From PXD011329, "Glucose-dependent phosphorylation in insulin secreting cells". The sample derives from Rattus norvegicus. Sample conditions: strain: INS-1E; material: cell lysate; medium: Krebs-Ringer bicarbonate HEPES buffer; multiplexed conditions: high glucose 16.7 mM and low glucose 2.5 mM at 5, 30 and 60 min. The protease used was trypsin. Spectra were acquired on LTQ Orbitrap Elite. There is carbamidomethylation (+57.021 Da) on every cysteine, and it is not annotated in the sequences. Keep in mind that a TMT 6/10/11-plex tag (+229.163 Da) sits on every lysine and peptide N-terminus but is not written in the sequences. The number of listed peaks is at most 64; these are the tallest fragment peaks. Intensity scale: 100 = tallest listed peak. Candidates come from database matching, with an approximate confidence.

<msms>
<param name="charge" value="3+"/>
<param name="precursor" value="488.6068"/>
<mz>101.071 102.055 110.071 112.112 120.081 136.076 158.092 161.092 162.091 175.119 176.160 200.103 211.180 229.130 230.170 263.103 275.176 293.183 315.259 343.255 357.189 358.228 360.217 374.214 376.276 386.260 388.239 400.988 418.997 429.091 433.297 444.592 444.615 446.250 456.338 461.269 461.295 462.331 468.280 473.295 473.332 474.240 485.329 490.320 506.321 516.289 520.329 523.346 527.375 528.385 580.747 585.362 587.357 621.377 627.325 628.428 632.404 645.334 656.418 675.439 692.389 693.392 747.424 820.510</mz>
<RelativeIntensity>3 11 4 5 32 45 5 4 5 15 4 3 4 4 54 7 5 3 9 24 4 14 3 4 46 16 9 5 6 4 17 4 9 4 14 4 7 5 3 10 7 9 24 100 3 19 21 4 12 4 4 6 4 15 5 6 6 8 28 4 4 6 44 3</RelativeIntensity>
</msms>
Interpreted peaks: 175.12 y(1), 374.21 y(3), 516.29 y(5), 645.33 y(6), 343.26 b(1), 456.34 b(2), 527.38 b(3), 656.42 b(4), 158.09 y(1)-NH3, 229.13 y(2)-NH3, 357.19 y(3)-NH3, 627.33 y(6)-H2O, 315.26 a(1), 101.07 Imm-Q, 102.06 Imm-E, 136.08 Imm-Y, 230.17 intact tag
Match: LLAEYEAAQAR
Chance of being right: 0.99
Other candidates: nothing close
Calculated monoisotopic mass: 1462.7983 Da | Precursor error: +0.2 ppm | Share of listed intensity explained: 34% | Bonds covered: 8 of 10 | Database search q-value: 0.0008 | Species: Rattus norvegicus | Neutral mass: 1462.799 Da